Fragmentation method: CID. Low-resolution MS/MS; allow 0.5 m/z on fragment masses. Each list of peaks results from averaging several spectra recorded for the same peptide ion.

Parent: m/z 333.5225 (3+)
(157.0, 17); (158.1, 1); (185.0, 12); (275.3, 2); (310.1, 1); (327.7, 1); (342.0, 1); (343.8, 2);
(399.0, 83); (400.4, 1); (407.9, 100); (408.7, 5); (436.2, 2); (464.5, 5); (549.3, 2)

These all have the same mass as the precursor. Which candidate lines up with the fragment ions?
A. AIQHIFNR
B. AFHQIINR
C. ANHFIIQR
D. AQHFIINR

Choice A, AIQHIFNR. Tally of matched b and y ions: 7 for A, 1 for B, 1 for C and 2 for D.

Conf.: 99%
Matched peaks: b2 (185.0); y6++ (407.9); y7++ (464.5); y4 (549.3)